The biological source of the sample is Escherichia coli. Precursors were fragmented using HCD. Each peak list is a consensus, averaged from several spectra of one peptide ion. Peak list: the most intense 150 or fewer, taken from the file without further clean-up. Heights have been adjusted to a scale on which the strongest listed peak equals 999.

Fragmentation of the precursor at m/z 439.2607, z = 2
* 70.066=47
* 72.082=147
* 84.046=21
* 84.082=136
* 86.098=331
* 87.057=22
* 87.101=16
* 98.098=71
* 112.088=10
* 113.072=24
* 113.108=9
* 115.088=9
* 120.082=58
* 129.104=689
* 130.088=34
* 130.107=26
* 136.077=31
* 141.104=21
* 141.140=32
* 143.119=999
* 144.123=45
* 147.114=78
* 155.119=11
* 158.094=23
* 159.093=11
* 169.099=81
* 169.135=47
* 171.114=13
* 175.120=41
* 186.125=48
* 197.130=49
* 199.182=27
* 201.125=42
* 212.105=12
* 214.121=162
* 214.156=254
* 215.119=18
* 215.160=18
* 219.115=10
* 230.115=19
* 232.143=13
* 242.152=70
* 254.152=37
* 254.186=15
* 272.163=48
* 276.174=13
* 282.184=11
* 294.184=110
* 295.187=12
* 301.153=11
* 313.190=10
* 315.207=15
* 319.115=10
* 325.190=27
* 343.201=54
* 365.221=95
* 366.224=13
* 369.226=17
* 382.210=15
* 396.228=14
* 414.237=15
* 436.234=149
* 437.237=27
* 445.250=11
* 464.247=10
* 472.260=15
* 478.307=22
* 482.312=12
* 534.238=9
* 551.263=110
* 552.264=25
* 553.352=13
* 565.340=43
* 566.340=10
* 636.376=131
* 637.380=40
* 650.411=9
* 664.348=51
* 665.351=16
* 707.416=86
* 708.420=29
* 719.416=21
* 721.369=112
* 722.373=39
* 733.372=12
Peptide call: [Carbamidomethyl]-LAASIAFK, probability 99%
Modified residues: carbamidomethylation on the N-terminus
Molecular formula: C41H68N10O11
Organism: Escherichia coli
Annotated peaks: 84.082: immonium K-NH3, 86.098: immonium L/I, 87.101: immonium L/I isotope, 120.082: immonium F, 129.104: y1-H2O, 130.088: y1-NH3, 130.107: y1-H2O isotope, 143.119: a1, 144.123: a1 isotope, 147.114: y1, 171.114: b1, 201.125: int SI, 212.105: int AAS-H2O, 214.156: a2, 215.160: a2 isotope, 219.115: int AF, 230.115: int AAS, 242.152: b2, 254.152: int ASI-H2O, 272.163: int ASI, 276.174: y2-H2O, 294.184: y2, 295.187: y2 isotope, 313.190: b3, 343.201: int AASI, 365.221: y3, 366.224: y3 isotope, 382.210: b4-H2O, 478.307: y4, 565.340: y5, 566.340: y5 isotope, 636.376: y6, 637.380: y6 isotope, 707.416: y7, 708.420: y7 isotope